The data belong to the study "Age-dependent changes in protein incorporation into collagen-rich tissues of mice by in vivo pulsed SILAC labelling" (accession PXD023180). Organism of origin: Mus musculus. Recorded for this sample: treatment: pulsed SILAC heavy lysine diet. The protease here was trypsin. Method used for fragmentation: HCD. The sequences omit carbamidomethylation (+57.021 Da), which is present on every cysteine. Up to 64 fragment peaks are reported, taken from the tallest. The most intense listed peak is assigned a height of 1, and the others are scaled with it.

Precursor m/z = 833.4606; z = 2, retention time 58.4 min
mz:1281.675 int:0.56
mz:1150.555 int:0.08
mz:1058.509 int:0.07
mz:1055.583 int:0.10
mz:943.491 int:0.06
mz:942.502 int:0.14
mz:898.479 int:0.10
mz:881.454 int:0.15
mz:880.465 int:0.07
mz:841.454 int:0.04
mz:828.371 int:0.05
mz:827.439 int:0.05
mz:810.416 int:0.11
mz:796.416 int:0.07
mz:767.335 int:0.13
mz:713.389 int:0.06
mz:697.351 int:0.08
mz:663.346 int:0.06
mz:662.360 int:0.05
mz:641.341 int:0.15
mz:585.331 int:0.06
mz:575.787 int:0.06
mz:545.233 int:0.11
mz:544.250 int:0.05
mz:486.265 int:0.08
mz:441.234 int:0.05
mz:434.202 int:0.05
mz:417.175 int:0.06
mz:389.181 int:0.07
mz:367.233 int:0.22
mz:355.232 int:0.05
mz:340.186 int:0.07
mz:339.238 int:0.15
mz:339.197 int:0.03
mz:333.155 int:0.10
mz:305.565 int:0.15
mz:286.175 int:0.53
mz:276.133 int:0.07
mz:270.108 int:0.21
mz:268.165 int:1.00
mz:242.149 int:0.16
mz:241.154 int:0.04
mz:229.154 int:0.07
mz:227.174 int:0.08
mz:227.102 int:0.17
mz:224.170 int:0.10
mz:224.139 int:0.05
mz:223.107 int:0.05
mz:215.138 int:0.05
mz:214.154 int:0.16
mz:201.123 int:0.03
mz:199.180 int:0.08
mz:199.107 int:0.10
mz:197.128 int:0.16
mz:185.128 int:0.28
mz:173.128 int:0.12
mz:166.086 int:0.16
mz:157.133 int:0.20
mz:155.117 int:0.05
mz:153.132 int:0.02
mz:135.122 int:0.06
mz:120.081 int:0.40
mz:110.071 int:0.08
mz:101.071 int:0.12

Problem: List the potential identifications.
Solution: ALTVPELTQQVFDAK[Label:13C(6)] (firm)

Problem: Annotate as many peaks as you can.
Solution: y1 at 153.132, y2 at 224.170, y3 at 339.197, y4 at 486.265, y5 at 585.331, y6 at 713.389, y7 at 841.454, y8 at 942.502, y9 at 1055.583, y11 at 1281.675, y11(2+) at 641.341, b2 at 185.128, b3 at 286.175, y1-H2O at 135.122, b3-H2O at 268.165, b4-H2O at 367.233, a2 at 157.133, int TV-CO at 173.128, int VP at 197.128, int PE-CO at 199.107, int TV at 201.123, int LT at 215.138, int PE at 227.102, int PEL at 340.186, int PELT at 441.234, int PELTQQ at 697.351, immonium Q at 101.071, immonium F at 120.081

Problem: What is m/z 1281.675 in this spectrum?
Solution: Assignment for m/z 1281.675: y11, i.e. the last 11 residues (PELTQQVFDAK), charge 1+.

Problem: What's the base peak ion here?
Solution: m/z 268.165 = b3-H2O; the first 3 residues (ALT), charge 1+ after loss of water.

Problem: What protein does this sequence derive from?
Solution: Tubulin beta-5 chain (Tubb5, P99024), residues 283 to 297.

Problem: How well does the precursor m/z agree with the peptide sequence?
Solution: The calculated m/z is 833.4613, so the error is -0.9 ppm.